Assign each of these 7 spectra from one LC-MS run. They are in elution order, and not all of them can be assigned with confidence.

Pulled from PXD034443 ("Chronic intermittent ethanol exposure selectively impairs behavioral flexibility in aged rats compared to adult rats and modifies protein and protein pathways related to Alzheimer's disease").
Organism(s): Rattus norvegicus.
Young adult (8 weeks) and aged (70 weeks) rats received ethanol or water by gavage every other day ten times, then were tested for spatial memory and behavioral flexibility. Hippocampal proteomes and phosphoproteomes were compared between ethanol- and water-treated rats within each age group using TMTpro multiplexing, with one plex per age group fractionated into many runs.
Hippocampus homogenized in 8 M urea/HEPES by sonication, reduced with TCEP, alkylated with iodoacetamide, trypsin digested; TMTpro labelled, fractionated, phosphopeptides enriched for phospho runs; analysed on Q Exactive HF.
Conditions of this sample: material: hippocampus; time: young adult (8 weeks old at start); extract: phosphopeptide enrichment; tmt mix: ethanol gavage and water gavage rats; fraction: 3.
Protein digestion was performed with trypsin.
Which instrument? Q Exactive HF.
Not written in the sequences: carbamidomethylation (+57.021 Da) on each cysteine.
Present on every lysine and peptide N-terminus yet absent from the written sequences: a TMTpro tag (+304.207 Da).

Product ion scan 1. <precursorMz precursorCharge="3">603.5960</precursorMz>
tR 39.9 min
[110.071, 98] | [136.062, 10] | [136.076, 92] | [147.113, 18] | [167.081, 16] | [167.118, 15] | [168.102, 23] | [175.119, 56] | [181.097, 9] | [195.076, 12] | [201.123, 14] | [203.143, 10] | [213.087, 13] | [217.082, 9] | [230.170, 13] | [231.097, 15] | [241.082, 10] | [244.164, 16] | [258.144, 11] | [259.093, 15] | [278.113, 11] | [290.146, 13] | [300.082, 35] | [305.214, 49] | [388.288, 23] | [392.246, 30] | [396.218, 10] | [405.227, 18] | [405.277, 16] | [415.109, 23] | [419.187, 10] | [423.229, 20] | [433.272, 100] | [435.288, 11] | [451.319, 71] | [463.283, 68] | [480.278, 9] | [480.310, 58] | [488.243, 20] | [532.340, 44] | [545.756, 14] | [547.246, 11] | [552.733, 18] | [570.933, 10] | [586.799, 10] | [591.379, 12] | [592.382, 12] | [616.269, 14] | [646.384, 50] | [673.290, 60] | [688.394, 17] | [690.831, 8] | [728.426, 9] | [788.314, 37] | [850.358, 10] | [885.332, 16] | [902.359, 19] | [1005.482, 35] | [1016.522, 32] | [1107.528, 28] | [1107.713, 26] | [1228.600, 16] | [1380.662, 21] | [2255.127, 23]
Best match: QVNYNDGS[+79.9663]QEDR
Match confidence: 99%
Not ruled out: nothing close
Bond coverage: 7 of 11 | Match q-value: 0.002
Assignments: 175.119 [y1]; 290.146 [y2]; 419.187 [y3]; 547.246 [y4]; 433.272 [b1]; 532.340 [b2]; 646.384 [b3]; 616.269 [y5-H3PO4]; 673.290 [y6-H3PO4]; 788.314 [y7-H3PO4]; 902.359 [y8-H3PO4]; 405.277 [a1]; 570.933 [parent-H3PO4+++]; 136.076 [imm Y]; 305.214 [whole tag]

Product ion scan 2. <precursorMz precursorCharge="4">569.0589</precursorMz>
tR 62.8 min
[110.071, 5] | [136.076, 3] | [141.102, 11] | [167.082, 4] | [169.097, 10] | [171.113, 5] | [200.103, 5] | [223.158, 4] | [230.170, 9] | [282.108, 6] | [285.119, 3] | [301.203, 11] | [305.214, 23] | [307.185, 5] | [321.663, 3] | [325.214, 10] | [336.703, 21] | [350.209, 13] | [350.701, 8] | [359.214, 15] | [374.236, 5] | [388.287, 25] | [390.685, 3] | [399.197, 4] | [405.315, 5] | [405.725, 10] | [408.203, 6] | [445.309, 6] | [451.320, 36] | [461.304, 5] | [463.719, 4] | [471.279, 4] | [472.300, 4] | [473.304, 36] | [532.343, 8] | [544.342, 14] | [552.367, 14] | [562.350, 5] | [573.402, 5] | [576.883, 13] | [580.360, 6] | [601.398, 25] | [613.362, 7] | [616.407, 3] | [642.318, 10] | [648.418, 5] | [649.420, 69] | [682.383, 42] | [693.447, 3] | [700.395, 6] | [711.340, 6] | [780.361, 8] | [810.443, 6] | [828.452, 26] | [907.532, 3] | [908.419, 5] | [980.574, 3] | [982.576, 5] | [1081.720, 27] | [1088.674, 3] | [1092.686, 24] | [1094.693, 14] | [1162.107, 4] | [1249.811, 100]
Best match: S[+79.9663]VAS[+79.9663]SQPAKPTK
Match confidence: 70%
Not ruled out: S[+79.9663]VASS[+79.9663]QPAKPTK 30%
The doubt is over which residue is modified.
Assignments (top candidate): 451.320 [y1]; 552.367 [y2]; 649.420 [y3]; 325.214 [y3++]; 1081.720 [y4]; 576.883 [y5++]; 1249.811 [y6]; 642.318 [b3]; 616.407 [y6-H2O++]; 473.304 [b2-H3PO4]; 544.342 [b3-H3PO4]; 711.340 [b4-H3PO4]; 141.102 [PA-CO internal]; 169.097 [PA internal]; 171.113 [VA internal]; 601.398 [PAK internal]; 305.214 [whole tag]

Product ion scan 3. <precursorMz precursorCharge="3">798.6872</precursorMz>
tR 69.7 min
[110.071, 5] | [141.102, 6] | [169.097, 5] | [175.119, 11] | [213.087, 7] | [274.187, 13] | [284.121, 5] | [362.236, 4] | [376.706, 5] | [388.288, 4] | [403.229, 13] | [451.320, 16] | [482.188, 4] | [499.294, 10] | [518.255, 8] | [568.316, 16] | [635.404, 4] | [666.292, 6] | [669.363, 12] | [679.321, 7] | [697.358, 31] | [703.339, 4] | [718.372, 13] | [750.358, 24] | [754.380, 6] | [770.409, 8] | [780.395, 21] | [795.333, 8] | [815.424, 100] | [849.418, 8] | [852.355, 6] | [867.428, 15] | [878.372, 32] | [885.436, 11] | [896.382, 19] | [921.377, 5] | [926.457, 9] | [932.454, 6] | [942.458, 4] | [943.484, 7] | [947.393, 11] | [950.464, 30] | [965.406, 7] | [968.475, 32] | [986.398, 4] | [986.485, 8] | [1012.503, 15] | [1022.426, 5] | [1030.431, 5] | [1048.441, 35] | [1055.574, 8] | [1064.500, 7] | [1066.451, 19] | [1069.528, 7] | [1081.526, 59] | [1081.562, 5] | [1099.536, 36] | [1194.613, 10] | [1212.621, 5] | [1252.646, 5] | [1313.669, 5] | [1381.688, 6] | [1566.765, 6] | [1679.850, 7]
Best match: GHS[+79.9663]ETSTLSS[+79.9663]QPSIDEVR
Match confidence: 95%
Not ruled out: nothing close
Bond coverage: 12 of 17
Assignments: 175.119 [y1]; 274.187 [y2]; 403.229 [y3]; 518.255 [y4]; 718.372 [y6]; 815.424 [y7]; 943.484 [y8]; 362.236 [b1]; 499.294 [b2]; 666.292 [b3]; 795.333 [b4]; 896.382 [b5]; 926.457 [y8-NH3]; 1012.503 [y9-H3PO4]; 1099.536 [y10-H3PO4]; 1212.621 [y11-H3PO4]; 1313.669 [y12-H3PO4]; 568.316 [b3-H3PO4]; 697.358 [b4-H3PO4]; 878.372 [b5-H2O]; 885.436 [b6-H3PO4]; 965.406 [b6-H2O]; 986.485 [b7-H3PO4]; 1066.451 [b7-H2O]; 110.071 [imm H]

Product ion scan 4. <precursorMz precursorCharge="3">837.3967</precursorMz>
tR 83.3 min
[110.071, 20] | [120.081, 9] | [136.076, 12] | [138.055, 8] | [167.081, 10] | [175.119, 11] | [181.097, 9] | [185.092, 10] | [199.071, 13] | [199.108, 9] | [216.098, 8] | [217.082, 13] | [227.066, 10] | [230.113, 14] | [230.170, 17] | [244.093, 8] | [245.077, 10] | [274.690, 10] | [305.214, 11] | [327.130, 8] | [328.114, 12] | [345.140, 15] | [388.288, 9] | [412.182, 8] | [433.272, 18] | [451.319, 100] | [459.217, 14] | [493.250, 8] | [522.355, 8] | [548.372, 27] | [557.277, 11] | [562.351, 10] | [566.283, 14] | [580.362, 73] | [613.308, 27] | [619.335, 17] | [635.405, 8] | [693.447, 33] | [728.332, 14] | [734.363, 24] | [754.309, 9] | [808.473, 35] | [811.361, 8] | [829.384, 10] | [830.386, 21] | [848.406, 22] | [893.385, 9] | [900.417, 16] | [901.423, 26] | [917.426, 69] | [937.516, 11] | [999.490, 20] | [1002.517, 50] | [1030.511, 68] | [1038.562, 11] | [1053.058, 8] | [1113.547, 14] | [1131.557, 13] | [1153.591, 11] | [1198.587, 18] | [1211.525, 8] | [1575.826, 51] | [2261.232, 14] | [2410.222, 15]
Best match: QGEDNS[+79.9663]ITQDTEDLEK
Match confidence: 99%
Not ruled out: nothing close
Bond coverage: 11 of 15 | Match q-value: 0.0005
Assignments: 451.319 [y1]; 580.362 [y2]; 693.447 [y3]; 808.473 [y4]; 937.516 [y5]; 1038.562 [y6]; 1153.591 [y7]; 433.272 [b1]; 619.335 [b3]; 734.363 [b4]; 848.406 [b5]; 562.351 [y2-H2O]; 917.426 [b6-H3PO4]; 1030.511 [b7-H3PO4]; 1131.557 [b8-H3PO4]; 1211.525 [b8-H2O]; 199.071 [DT-H2O internal]; 216.098 [QD-CO internal]; 217.082 [DT internal]; 227.066 [ED-H2O internal]; 230.113 [TQ internal]; 244.093 [QD internal]; 245.077 [ED internal]; 327.130 [TQD-H2O internal]; 345.140 [TQD internal]; 305.214 [whole tag]

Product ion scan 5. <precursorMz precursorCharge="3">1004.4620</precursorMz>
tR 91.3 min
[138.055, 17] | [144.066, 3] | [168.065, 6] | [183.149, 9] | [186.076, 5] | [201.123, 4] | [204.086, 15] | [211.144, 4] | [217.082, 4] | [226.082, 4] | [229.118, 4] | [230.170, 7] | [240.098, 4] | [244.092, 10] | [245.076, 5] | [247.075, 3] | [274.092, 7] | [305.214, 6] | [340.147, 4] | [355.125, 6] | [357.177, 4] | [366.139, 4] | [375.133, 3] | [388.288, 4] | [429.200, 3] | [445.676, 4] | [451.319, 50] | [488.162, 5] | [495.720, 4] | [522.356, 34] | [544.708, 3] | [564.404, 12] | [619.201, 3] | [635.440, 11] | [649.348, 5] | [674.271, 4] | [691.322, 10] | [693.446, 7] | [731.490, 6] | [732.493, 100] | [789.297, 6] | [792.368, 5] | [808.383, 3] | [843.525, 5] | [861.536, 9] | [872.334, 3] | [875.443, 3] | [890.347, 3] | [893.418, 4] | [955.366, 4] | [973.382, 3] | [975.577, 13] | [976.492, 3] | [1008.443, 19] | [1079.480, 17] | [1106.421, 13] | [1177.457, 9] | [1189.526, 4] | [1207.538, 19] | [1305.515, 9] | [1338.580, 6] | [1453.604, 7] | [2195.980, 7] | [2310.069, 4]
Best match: SS[+79.9663]DDTTDAQMDEQDLNEPLAK
Match confidence: 60%
Not ruled out: S[+79.9663]SDDTTDAQMDEQDLNEPLAK 40%
The doubt is over which residue is modified.
Assignments (top candidate): 451.319 [y1]; 522.356 [y2]; 635.440 [y3]; 732.493 [y4]; 861.536 [y5]; 975.577 [y6]; 674.271 [b3]; 789.297 [b4]; 890.347 [b5]; 1106.421 [b7]; 1177.457 [b8]; 1305.515 [b9]; 843.525 [y5-H2O]; 691.322 [b4-H3PO4]; 792.368 [b5-H3PO4]; 872.334 [b5-H2O]; 893.418 [b6-H3PO4]; 973.382 [b6-H2O]; 1008.443 [b7-H3PO4]; 1079.480 [b8-H3PO4]; 1207.538 [b9-H3PO4]; 1338.580 [b10-H3PO4]; 1453.604 [b11-H3PO4]; 183.149 [PL-CO internal]; 201.123 [DL-CO internal]; 211.144 [PL internal]; 217.082 [DT internal]; 229.118 [DL internal]; 244.092 [QD internal]; 245.076 [DE internal]; 247.075 [MD internal]; 357.177 [QDL internal]; 375.133 [QMD internal]; 488.162 [DEQD internal]; 305.214 [whole tag]

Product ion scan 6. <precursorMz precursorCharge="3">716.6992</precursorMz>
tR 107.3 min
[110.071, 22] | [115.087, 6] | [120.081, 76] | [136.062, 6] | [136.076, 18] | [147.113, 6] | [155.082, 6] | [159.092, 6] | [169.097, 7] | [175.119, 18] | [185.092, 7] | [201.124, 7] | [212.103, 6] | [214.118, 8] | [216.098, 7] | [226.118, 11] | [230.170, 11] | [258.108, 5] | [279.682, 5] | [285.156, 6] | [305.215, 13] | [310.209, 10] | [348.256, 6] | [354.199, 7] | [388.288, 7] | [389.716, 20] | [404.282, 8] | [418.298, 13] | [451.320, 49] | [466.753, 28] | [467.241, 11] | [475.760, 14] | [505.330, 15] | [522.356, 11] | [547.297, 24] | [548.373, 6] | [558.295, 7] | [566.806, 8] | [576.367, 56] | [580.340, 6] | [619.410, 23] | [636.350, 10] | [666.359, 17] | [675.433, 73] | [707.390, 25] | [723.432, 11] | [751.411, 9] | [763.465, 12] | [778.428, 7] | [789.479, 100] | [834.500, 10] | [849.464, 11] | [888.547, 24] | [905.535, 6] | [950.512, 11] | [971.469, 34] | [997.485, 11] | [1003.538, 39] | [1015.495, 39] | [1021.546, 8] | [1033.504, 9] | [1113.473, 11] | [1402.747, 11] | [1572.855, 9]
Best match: ISAVNVFPSNTS[+79.9663]PFQR
Match confidence: 80%
Not ruled out: ISAVNVFPSNT[+79.9663]SPFQR 10%; ISAVNVFPS[+79.9663]NTSPFQR 10%
The doubt is over which residue is modified.
Assignments (top candidate): 175.119 [y1]; 547.297 [y4]; 1113.473 [y9]; 418.298 [b1]; 505.330 [b2]; 576.367 [b3]; 675.433 [b4]; 789.479 [b5]; 888.547 [b6]; 1015.495 [y9-H3PO4]; 548.373 [a3]; 185.092 [PS internal]; 214.118 [VN internal]; 216.098 [NT internal]; 285.156 [AVN internal]; 120.081 [imm F]; 305.215 [whole tag]

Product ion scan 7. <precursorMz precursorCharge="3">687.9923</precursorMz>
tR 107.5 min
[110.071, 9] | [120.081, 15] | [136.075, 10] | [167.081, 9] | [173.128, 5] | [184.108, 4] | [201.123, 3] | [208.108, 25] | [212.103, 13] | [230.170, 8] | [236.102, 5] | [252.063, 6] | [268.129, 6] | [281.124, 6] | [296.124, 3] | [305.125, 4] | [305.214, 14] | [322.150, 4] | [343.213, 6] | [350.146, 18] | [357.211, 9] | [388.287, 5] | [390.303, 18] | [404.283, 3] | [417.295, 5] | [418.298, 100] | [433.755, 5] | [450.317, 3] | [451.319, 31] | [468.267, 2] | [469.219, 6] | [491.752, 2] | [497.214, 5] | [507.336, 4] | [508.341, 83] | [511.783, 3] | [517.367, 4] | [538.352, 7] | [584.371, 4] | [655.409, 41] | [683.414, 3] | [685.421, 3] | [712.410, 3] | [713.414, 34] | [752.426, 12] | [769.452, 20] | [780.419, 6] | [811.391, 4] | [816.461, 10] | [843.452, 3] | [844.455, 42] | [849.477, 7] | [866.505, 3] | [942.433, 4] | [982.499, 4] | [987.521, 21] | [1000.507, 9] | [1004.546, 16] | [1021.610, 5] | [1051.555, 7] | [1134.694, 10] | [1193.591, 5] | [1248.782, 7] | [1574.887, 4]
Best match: IPS[+79.9663]EMSS[+79.9663]PNFGK
Match confidence: 95%
Not ruled out: nothing close
Bond coverage: 8 of 11
Assignments: 451.319 [y1]; 508.341 [y2]; 655.409 [y3]; 769.452 [y4]; 866.505 [y5]; 433.755 [y5++]; 418.298 [b1]; 811.391 [b4]; 942.433 [b5]; 752.426 [y4-NH3]; 849.477 [y5-NH3]; 468.267 [y6-H3PO4++]; 511.783 [y7-H3PO4++]; 584.371 [b3-H3PO4]; 713.414 [b4-H3PO4]; 844.455 [b5-H3PO4]; 390.303 [a1]; 184.108 [PN-CO internal]; 212.103 [PN internal]; 120.081 [imm F]; 305.214 [whole tag]